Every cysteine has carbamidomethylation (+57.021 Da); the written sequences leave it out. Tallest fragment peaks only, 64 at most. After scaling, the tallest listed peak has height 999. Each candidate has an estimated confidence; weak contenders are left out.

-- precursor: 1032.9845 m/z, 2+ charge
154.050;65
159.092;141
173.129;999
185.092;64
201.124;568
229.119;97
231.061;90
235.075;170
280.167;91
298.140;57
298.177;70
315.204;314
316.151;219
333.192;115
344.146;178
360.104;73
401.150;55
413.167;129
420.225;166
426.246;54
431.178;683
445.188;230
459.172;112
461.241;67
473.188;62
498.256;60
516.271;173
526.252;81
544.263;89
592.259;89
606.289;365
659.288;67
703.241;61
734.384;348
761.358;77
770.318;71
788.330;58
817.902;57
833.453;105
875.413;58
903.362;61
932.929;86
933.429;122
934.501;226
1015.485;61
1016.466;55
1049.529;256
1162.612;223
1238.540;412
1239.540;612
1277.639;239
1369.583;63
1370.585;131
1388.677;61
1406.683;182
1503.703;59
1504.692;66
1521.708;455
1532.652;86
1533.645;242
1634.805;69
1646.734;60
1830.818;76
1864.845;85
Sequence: SIDDIDEDLDTVKGESWK
Certainty: firm, 99%
Close rivals: nothing close
Mods: none; Formula: C88H137N21O36; Bonds covered: 14 of 17; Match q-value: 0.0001; Protein: N-acetyltransferase domain-containing protein (101737875, A0A8R2HT13); Location: 117-134; Observed mass: 2063.954 Da
Peak annotations:
333.19: y2+
420.23: y3+
606.29: y5+
734.38: y6+
833.45: y7+
934.50: y8+
1049.53: y9+
1162.61: y10+
1277.64: y11+
1406.68: y12+
1521.71: y13+
761.36: y13++
1634.81: y14+
817.90: y14++
875.41: y15++
1864.85: y16+
932.93: y16++
201.12: b2+
316.15: b3+
431.18: b4+
544.26: b5+
659.29: b6+
788.33: b7+
903.36: b8+
1388.68: y12-H2O+
1503.70: y13-H2O+
1504.69: y13-NH3+
298.14: b3-H2O+
413.17: b4-H2O+
526.25: b5-H2O+
770.32: b7-H2O+
173.13: a2+
516.27: a5+
229.12: int(ID)
231.06: int(DD)
344.15: int(IDD)
360.10: int(DED)
459.17: int(DDID)
473.19: int(DIDE)
159.09: imm(W)
933.43: y16++ 13C

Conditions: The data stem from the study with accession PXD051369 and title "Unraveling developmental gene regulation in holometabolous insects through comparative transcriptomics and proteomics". Derived from Bombyx mori. The sample: material: whole animal; time: egg, freshly laid (white); stage: egg. Proteins were digested with trypsin. The spectra come from Orbitrap Exploris 480, and fragmentation was by HCD.